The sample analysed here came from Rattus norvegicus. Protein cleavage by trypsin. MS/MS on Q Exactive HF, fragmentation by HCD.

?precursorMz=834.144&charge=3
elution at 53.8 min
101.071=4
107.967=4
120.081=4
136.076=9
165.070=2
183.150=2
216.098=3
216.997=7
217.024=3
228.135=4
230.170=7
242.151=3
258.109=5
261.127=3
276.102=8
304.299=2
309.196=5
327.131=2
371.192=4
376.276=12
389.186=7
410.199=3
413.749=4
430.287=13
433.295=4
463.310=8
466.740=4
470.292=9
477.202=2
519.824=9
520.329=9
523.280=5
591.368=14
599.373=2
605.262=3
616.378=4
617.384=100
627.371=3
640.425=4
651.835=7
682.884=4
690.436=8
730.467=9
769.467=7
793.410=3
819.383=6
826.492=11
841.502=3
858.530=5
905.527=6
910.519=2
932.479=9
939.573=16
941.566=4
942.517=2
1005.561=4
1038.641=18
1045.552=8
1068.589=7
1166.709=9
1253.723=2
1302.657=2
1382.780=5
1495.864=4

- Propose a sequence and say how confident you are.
  [+229.1629]-SIPLEGLVQSELM[+15.9949]QLPSGK[+229.1629] (near certain)

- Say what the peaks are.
  Q immonium 101.071 | int QS 216.098 | int VQ 228.135 | cleaved tag 230.170 | int QL 242.151 | int LM[+15.9949] 261.127 | int M[+15.9949]Q 276.102 | y4++ 309.196 | y1 376.276 | int LM[+15.9949]Q 389.186 | b2 430.287 | y2 433.295 | int SELM[+15.9949] 477.202 | y3 520.329 | y4-H2O 599.373 | y4 617.384 | b4 640.425 | y5 730.467 | b5 769.467 | b6 826.492 | y6-NH3 841.502 | y6 858.530 | b7 939.573 | y7-CH4SO 941.566 | y7 1005.561 | b8 1038.641 | b9 1166.709 | b10 1253.723 | b11 1382.780 | b12 1495.864

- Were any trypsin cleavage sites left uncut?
  No, none.

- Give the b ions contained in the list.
  b2, b4, b5, b6, b7, b8, b9, b10, b11 and b12.

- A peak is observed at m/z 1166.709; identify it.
  That's b9 at m/z 1166.709, in other words the first 9 residues (SIPLEGLVQ), charge 1+.

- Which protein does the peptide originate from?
  Phenylalanine--tRNA ligase alpha subunit (Farsa, Q505J8), residues 83 to 101; number of other genes with the same peptide: 1.